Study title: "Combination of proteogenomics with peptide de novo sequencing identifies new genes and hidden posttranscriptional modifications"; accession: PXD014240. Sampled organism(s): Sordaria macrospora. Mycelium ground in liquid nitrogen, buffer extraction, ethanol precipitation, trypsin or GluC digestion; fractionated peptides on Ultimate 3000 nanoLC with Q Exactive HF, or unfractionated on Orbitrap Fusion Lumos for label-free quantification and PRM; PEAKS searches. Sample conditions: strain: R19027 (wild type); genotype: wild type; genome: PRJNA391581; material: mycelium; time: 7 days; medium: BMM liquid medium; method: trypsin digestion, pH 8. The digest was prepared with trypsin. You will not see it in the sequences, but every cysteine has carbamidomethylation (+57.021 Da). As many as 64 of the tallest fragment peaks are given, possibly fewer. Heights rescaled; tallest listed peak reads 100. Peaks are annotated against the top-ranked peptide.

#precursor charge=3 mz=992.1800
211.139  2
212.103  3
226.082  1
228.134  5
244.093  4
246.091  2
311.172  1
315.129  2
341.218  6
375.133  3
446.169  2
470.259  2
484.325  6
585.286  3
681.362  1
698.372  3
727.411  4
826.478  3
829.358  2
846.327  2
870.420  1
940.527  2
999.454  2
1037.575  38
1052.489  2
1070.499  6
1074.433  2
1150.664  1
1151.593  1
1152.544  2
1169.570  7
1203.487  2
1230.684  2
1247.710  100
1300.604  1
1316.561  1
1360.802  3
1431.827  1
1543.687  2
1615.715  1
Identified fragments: 484.325 is y4 | 727.411 is y6 +NE | 826.478 is y7 +V | 940.527 is y8 +N | 1037.575 is y9 +P | 1150.664 is y10 +L | 1247.710 is y11 +P | 1360.802 is y12 +I | 1431.827 is y13 +A | 228.134 is b2 +NL | 341.218 is b3 +I | 470.259 is b4 +E | 585.286 is b5 +D | 698.372 is b6 +L | 870.420 is b8 +GD | 999.454 is b9 +E | 1070.499 is b10 +A | 1169.570 is b11 +V | 1300.604 is b12 +M | 1543.687 is b14 +NE | 1230.684 is y11-NH3 | 1052.489 is b10-H2O | 1152.544 is b11-NH3 | 212.103 is int PN | 226.082 is int NE-H2O | 244.093 is int NE | 246.091 is int MN | 311.172 is int PNV | 315.129 is int NEA | 375.133 is int MNE | 446.169 is int MNEA
Suggested sequence: NLIEDLGDEAVMNEAIPLPNVNEPVLR [high, 99%]
Formula: C129H212N34O44S
Monoisotopic mass: 2973.5117 Da
Precursor mass error: +2.2 ppm
Bond coverage: 19 of 26
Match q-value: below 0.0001
Measured neutral mass: 2973.518 Da